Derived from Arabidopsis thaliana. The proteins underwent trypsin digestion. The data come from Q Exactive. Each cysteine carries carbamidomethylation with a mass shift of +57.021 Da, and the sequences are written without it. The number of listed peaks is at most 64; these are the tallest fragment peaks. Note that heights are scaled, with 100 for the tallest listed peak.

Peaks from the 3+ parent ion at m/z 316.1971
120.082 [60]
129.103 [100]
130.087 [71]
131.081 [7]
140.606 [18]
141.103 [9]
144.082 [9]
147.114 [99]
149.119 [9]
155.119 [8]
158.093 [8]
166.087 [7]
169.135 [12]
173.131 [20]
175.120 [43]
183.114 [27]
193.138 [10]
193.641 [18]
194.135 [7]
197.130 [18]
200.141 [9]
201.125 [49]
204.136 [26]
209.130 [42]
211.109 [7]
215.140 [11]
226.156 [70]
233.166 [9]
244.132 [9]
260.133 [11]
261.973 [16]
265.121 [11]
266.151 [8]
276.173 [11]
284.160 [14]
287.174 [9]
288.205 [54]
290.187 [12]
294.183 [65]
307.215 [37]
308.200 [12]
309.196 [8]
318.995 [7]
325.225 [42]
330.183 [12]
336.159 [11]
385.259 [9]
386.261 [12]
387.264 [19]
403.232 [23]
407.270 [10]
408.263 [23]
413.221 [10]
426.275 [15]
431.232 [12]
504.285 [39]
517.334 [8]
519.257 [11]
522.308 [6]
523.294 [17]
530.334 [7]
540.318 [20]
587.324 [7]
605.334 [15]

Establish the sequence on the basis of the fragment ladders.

Neutral mass 945.569 Da (precursor m/z 316.1971, 3+).

Here is the y series, read from the C-terminus and starting from water plus a proton (19.018):
y1 147.114: +128.096 = K
y2 294.183: +147.069 = F
y3 407.270: +113.087 = L/I
Subtract the last y ion from the whole peptide (MH+): 539.31 = unidentified residues

b series, read from the N-terminus, starting from a proton (1.007):
b2 226.156: +225.149 = a gap (could be K + P, in either order)
b3 325.225: +99.069 = V
b4 426.275: +101.050 = T
b5 540.318: +114.043 = N
Gap from the last b ion to MH+ - H2O: 388.25 = unidentified residues

Combined: [225.149]VTNLFK. These steps give only the mass of each gap. L is written for L/I.

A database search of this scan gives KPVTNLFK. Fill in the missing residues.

225.149 = KP (calculated 225.148)
Whole peptide: calculated 945.565 Da, measured 945.569.

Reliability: very strong, 99%
Peaks accounted for: {"y1-H2O": 129.10, "y1": 147.11, "y1-NH3": 130.09, "b2": 226.16, "y2": 294.18, "imm(F)": 120.08, "int. VT": 201.13, "b2-NH3": 209.13, "b3": 325.23, "y4-NH3": 504.29, "b3-H2O": 307.22, "int. VT-H2O": 183.11, "y3^2": 204.14, "b4-H2O": 408.26, "b5": 540.32, "int. VT-CO": 173.13, "int. PV": 197.13, "b5-NH3": 523.29, "b4": 426.28, "y5-NH3": 605.33, "int. PV-CO": 169.14, "b3-NH3": 308.20, "y2-H2O": 276.17, "y3": 407.27, "b5-H2O": 522.31}